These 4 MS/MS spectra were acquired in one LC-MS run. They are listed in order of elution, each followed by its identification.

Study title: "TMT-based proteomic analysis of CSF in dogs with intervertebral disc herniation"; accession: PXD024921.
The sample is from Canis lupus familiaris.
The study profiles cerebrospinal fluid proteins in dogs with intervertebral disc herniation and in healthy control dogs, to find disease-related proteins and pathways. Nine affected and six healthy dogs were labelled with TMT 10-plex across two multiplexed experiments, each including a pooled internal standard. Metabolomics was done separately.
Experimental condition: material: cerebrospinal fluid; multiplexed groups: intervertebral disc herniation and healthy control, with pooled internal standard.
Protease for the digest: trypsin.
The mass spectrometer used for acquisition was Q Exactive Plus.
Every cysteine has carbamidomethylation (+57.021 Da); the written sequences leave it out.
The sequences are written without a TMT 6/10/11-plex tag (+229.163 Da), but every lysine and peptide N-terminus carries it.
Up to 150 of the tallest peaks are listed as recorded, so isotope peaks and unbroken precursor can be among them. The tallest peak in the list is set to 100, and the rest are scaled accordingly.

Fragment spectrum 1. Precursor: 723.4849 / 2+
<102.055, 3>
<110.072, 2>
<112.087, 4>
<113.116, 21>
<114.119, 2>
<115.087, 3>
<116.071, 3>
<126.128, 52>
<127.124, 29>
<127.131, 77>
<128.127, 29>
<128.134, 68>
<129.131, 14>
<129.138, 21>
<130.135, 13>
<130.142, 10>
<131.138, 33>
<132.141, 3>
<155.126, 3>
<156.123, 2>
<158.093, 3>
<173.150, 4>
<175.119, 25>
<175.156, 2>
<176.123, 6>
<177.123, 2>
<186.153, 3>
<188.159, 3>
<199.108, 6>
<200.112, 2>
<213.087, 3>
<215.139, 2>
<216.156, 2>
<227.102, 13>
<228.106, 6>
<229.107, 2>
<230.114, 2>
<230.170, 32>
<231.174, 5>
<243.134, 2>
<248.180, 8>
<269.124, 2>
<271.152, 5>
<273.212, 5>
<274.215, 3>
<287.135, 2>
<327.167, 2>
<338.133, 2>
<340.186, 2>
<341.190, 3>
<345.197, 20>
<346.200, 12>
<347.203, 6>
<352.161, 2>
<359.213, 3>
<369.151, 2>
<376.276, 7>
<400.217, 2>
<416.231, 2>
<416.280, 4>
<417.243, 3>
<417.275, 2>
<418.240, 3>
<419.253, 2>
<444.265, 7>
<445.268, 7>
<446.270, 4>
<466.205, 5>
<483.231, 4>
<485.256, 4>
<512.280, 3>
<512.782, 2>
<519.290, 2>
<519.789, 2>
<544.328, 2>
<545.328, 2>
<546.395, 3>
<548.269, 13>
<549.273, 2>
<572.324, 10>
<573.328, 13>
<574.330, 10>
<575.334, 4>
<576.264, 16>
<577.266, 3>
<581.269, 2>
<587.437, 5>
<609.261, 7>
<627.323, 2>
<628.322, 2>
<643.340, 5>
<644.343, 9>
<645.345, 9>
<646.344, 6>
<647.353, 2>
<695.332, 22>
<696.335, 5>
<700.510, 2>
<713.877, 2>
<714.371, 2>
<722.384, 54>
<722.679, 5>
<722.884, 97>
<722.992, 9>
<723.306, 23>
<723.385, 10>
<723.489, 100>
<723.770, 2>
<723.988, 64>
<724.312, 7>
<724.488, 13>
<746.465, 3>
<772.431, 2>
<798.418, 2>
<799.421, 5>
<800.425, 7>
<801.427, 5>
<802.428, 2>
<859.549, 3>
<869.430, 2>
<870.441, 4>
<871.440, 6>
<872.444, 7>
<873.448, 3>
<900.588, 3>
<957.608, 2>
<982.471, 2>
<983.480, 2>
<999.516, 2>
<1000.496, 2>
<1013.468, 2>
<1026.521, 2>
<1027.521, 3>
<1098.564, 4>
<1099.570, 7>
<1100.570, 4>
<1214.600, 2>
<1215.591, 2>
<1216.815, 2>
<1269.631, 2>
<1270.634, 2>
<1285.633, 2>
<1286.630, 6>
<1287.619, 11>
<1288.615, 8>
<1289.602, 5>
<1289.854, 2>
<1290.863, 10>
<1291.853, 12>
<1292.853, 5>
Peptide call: KLAEGLK
Chance of being right: 0.90
Annotation: 376.276 y(1); 746.465 y(5); 859.549 y(6); 587.437 b(1); 700.510 b(2); 900.588 b(4); 957.608 b(5); 723.489 p^2+; 102.055 imm(E); 230.170 intact tag; 126.128 reporter ion; 127.124 reporter ion; 127.131 reporter ion; 128.127 reporter ion; 128.134 reporter ion; 129.131 reporter ion; 129.138 reporter ion; 130.135 reporter ion; 130.142 reporter ion; 131.138 reporter ion; 132.141 reporter ion iso1; 231.174 intact tag iso1; 723.988 p^2+ iso1; 724.488 p^2+ iso2

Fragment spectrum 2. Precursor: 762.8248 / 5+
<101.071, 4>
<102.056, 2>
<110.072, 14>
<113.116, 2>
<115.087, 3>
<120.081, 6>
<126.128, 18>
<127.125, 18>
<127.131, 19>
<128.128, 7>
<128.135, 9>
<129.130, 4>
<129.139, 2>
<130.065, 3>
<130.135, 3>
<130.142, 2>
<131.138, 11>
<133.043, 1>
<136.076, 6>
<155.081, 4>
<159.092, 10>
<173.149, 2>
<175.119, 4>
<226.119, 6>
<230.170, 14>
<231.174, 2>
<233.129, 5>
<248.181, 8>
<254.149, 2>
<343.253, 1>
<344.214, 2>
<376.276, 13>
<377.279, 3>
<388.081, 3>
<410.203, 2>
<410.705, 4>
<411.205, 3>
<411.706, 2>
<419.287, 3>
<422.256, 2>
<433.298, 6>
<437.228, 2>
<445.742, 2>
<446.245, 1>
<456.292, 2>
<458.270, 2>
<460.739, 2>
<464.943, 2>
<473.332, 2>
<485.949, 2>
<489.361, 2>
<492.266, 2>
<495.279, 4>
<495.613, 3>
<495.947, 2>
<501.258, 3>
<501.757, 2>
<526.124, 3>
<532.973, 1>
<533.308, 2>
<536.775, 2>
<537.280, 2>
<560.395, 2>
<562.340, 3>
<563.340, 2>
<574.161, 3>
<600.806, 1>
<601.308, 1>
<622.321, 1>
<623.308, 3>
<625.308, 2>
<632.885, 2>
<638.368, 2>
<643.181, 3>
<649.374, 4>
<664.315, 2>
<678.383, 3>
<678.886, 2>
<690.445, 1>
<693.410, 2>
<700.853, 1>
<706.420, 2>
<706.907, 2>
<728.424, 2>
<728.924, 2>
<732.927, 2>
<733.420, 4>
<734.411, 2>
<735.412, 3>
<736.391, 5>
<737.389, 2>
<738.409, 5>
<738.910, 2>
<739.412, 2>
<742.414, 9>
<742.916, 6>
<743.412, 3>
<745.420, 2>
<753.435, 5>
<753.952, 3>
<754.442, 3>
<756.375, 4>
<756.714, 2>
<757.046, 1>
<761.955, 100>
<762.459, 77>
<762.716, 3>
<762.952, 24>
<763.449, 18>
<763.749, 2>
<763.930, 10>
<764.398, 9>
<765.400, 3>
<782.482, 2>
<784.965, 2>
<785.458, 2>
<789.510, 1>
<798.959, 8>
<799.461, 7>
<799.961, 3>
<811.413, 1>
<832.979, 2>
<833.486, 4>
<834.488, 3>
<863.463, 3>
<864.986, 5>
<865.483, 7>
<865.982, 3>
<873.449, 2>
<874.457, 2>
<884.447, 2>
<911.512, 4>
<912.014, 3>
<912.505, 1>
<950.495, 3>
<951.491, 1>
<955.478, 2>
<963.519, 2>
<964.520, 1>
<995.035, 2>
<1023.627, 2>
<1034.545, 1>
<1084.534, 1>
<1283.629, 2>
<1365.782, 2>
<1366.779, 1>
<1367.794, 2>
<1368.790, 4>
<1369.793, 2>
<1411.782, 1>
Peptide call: IHKPNFCQLPQPYPGVPM[Oxidation]AHAAVNVLPLAR
Chance of being right: 0.90
Annotation: 175.119 y(1); 456.292 y(4); 782.482 y(7); 1023.627 y(10); 738.409 y(14)^2+; 864.986 y(17)^2+; 995.035 y(19)^2+; 343.253 b(1); 419.287 b(3)^2+; 678.383 b(7)^2+; 742.414 b(8)^2+; 495.279 b(8)^3+; 798.959 b(9)^2+; 532.973 b(9)^3+; 911.512 b(11)^2+; 832.979 y(17)-CH4SO^2+; 254.149 int PGV; 706.420 int HKPN; 101.071 imm(Q); 110.072 imm(H); 120.081 imm(F); 133.043 imm(C(cam)); 136.076 imm(Y); 230.170 intact tag; 126.128 reporter ion; 127.125 reporter ion; 127.131 reporter ion; 128.128 reporter ion; 128.135 reporter ion; 129.130 reporter ion; 129.139 reporter ion; 130.135 reporter ion; 130.142 reporter ion; 131.138 reporter ion; 231.174 intact tag iso1; 495.613 b(8)^3+ iso1; 495.947 b(8)^3+ iso2; 533.308 b(9)^3+ iso1; 678.886 b(7)^2+ iso1; 738.910 y(14)^2+ iso1; 739.412 y(14)^2+ iso2; 742.916 b(8)^2+ iso1; 743.412 b(8)^2+ iso2; 799.461 b(9)^2+ iso1; 799.961 b(9)^2+ iso2; 833.486 y(17)-CH4SO^2+ iso1; 865.483 y(17)^2+ iso1; 865.982 y(17)^2+ iso2; 912.014 b(11)^2+ iso1

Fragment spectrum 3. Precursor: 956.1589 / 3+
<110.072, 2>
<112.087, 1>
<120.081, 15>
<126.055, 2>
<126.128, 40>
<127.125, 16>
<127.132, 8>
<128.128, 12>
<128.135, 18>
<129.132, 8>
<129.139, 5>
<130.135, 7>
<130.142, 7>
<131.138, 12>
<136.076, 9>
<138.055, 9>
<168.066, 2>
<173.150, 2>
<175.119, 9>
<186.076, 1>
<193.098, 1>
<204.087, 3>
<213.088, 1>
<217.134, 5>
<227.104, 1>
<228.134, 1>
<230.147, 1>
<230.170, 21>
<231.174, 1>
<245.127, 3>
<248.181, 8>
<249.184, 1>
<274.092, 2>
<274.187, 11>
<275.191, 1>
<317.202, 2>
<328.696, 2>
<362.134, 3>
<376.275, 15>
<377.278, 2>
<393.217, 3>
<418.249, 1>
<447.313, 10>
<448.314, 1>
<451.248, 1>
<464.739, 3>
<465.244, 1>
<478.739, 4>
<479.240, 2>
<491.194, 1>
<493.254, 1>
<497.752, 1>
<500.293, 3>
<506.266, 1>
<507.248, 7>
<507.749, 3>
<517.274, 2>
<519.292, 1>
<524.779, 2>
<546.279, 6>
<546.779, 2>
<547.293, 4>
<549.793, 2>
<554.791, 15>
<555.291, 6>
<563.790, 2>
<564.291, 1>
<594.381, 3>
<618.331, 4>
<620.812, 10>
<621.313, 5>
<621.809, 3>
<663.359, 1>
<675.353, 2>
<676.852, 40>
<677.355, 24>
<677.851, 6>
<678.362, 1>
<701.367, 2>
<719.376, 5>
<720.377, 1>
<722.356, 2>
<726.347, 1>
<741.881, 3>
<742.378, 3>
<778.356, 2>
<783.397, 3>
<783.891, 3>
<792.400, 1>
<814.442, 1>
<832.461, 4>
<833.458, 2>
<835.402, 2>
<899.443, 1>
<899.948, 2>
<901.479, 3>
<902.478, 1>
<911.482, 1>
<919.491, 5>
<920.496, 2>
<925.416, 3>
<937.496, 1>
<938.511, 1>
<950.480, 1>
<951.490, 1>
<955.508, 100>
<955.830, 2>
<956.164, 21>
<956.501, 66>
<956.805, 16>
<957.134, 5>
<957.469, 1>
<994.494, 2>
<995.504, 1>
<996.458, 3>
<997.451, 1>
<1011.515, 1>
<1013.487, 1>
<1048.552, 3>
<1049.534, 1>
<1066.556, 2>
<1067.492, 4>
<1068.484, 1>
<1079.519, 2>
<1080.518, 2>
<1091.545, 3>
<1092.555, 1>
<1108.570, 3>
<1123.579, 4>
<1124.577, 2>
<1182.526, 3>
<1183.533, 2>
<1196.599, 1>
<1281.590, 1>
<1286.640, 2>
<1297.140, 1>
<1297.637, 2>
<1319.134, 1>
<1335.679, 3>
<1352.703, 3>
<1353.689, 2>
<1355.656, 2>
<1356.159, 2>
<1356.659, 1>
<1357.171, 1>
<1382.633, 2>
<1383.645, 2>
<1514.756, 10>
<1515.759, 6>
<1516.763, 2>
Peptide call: STEATLSFGYLDPFPPEERPEVR
Chance of being right: 0.90
Annotation: 175.119 y(1); 274.187 y(2); 328.696 y(5)^2+; 393.217 y(6)^2+; 1011.515 y(8); 506.266 y(8)^2+; 1108.570 y(9); 554.791 y(9)^2+; 1352.703 y(11); 676.852 y(11)^2+; 317.202 b(1); 418.249 b(2); 547.293 b(3); 618.331 b(4); 719.376 b(5); 832.461 b(6); 919.491 b(7); 1066.556 b(8); 1123.579 b(9); 1286.640 b(10); 1514.756 b(12); 1297.140 b(21)^2+; 994.494 y(8)-NH3; 497.752 y(8)-NH3^2+; 1091.545 y(9)-NH3; 546.279 y(9)-NH3^2+; 1335.679 y(11)-NH3; 701.367 b(5)-H2O; 814.442 b(6)-H2O; 901.479 b(7)-H2O; 1048.552 b(8)-H2O; 519.292 a(3); 950.480 p-NH3^3+; 213.088 int DP; 217.134 int PF-CO; 227.104 int PE; 245.127 int PF; 112.087 imm(R-NH3); 120.081 imm(F); 136.076 imm(Y); 230.170 intact tag; 126.128 reporter ion; 127.125 reporter ion; 127.132 reporter ion; 128.128 reporter ion; 128.135 reporter ion; 129.132 reporter ion; 129.139 reporter ion; 130.135 reporter ion; 130.142 reporter ion; 131.138 reporter ion; 231.174 intact tag iso1; 275.191 y(2) iso1; 546.779 y(9)-NH3^2+ iso1; 555.291 y(9)^2+ iso1; 677.355 y(11)^2+ iso1; 677.851 y(11)^2+ iso2; 720.377 b(5) iso1; 833.458 b(6) iso1; 902.478 b(7)-H2O iso1; 920.496 b(7) iso1; 995.504 y(8)-NH3 iso1; 1092.555 y(9)-NH3 iso1; 1124.577 b(9) iso1; 1297.637 b(21)^2+ iso1; 1515.759 b(12) iso1; 1516.763 b(12) iso2

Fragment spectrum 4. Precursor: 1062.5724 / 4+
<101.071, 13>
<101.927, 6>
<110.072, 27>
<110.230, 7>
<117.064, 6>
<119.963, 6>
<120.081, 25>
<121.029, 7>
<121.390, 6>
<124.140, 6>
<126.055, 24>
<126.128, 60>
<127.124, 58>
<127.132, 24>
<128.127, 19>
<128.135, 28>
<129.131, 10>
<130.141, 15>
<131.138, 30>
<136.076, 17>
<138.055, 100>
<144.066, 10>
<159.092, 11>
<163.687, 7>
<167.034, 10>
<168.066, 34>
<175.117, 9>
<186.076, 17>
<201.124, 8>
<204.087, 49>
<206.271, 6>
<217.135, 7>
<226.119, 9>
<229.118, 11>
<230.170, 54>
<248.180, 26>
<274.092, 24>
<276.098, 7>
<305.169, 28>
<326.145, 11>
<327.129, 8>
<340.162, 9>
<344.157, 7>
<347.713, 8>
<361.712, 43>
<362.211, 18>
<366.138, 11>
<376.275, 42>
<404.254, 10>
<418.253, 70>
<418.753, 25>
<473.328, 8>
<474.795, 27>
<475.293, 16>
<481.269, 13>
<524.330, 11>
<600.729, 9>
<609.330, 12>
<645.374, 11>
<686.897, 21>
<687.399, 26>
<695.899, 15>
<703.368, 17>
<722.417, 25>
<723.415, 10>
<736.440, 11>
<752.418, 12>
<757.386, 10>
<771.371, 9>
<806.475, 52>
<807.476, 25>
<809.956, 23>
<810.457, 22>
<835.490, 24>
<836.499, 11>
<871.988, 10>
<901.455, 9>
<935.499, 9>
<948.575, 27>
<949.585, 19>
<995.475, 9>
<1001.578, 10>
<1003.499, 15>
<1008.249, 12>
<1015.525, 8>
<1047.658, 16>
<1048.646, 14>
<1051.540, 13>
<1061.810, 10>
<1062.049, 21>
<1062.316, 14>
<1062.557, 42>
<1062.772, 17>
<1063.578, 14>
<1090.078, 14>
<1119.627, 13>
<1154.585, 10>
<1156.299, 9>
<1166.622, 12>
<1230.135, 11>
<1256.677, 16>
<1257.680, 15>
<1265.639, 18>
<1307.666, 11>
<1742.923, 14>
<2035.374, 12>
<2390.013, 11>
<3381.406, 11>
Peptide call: NHQLLIVQNTVEVAQFVNNNPEFLHLAEPFWK
Chance of being right: 0.99
Annotation: 376.275 y(1); 806.475 y(4); 935.499 y(5); 1119.627 y(7); 1256.677 y(8); 1742.923 y(12); 871.988 y(12)^2+; 1230.135 y(18)^2+; 1265.639 y(19)^2+; 481.269 b(2); 609.330 b(3); 305.169 b(3)^2+; 722.417 b(4); 361.712 b(4)^2+; 835.490 b(5); 418.253 b(5)^2+; 948.575 b(6); 474.795 b(6)^2+; 1047.658 b(7); 524.330 b(7)^2+; 645.374 b(9)^2+; 695.899 b(10)^2+; 809.956 b(12)^2+; 686.897 b(10)-H2O^2+; 687.399 b(10)-NH3^2+; 736.440 b(11)-H2O^2+; 201.124 int TV; 229.118 int VE; 326.145 int NNP; 344.157 int QNT; 101.071 imm(Q); 110.072 imm(H); 120.081 imm(F); 159.092 imm(W); 230.170 intact tag; 126.128 reporter ion; 127.124 reporter ion; 127.132 reporter ion; 128.127 reporter ion; 128.135 reporter ion; 129.131 reporter ion; 130.141 reporter ion; 131.138 reporter ion; 362.211 b(4)^2+ iso1; 418.753 b(5)^2+ iso1; 475.293 b(6)^2+ iso1; 723.415 b(4) iso1; 807.476 y(4) iso1; 810.457 b(12)^2+ iso1; 836.499 b(5) iso1; 949.585 b(6) iso1; 1257.680 y(8) iso1